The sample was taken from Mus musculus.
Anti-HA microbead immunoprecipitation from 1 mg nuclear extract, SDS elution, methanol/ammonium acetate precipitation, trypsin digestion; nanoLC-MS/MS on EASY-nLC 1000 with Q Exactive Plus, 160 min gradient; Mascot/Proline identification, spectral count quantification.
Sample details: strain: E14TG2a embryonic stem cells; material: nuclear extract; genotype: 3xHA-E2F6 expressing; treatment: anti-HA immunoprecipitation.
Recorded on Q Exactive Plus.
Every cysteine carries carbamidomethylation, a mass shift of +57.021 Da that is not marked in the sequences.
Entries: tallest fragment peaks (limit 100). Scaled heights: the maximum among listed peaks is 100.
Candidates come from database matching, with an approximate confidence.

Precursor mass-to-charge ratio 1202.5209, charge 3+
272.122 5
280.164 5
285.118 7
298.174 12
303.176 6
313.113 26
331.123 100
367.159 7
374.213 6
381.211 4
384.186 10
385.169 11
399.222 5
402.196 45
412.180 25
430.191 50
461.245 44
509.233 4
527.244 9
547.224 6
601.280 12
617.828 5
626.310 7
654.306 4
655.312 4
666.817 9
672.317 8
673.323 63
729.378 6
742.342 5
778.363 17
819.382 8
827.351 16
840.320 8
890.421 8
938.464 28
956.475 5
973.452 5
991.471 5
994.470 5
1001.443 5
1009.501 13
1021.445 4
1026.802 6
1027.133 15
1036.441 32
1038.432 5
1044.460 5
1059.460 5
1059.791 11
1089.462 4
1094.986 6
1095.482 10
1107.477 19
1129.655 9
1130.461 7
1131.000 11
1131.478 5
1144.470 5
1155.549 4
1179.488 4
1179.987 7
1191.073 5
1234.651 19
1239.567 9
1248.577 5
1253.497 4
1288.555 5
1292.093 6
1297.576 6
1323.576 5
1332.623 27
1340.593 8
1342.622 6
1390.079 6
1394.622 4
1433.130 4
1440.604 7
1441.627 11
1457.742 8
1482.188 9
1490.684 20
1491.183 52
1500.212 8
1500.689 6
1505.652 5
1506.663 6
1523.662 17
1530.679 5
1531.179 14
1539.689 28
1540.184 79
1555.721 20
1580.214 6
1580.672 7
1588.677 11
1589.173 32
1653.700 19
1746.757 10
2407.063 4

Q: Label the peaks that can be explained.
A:
| m/z | ion |
|---|---|
| 303.176 | y_2 +QR |
| 374.213 | y_3 +A |
| 461.245 | y_4 +S |
| 673.323 | y_6 +PD |
| 840.320 | y_7 +S(+79.97) |
| 1036.441 | y_9 +PV |
| 1107.477 | y_10 +A |
| 1332.623 | y_12 +PK |
| 666.817 | y_12++ |
| 1653.700 | y_15 +PGS(+79.97) |
| 827.351 | y_15++ |
| 1179.488 | y_23++ |
| 1588.677 | y_31++ |
| 331.123 | b_4 |
| 430.191 | b_5 +V |
| 527.244 | b_6 +P |
| 626.310 | b_7 +V |
| 1248.577 | b_13 |
| 655.312 | y_6-H2O |
| 742.342 | y_7-H3PO4 |
| 938.464 | y_9-H3PO4 |
| 1009.501 | y_10-H3PO4 |
| 1089.462 | y_10-H2O |
| 1234.651 | y_12-H3PO4 |
| 617.828 | y_12-H3PO4++ |
| 1555.721 | y_15-H3PO4 |
| 778.363 | y_15-H3PO4++ |
| 1044.460 | y_21-H3PO4++ |
| 1094.986 | y_22-H3PO4++ |
| 2407.063 | y_24-H3PO4 |
| 1340.593 | y_27-H3PO4++ |
| 1441.627 | y_29-H3PO4++ |
| 1539.689 | y_31-H3PO4++ |
| 313.113 | b_4-H2O |
| 412.180 | b_5-H2O |
| 509.233 | b_6-H2O |
| 402.196 | a_5 |
| 272.122 | int(GDV) |
| 280.164 | int(PVT-H2O) |
| 298.174 | int(PVT) |
| 399.222 | int(PVTT) |
| 547.224 | int(PGS(+79.97)PK) |
| 601.280 | int(PVTTSD) |
| 1095.482 | y_22-H3PO4++ M+1 |
| 1179.987 | y_23++ M+1 |
| 1540.184 | y_31-H3PO4++ M+1 |
| 1589.173 | y_31++ M+1 |

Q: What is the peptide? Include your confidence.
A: SAGDVPVTTSDAFATSGGMAEPGS(+79.97)PKAPVS(+79.97)PDSAQR, almost certain

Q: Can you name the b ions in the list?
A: b4, b5, b6, b7 and b13.

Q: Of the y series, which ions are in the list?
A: y2, y3, y4, y6, y7, y9, y10, y12, y15, y23 and y31.

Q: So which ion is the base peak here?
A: The signal at m/z 331.123 corresponds to b_4, namely the first 4 residues (SAGD), charge 1+.

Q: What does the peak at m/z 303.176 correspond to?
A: At m/z 303.176: y_2, corresponding to the last 2 residues (QR), charge 1+.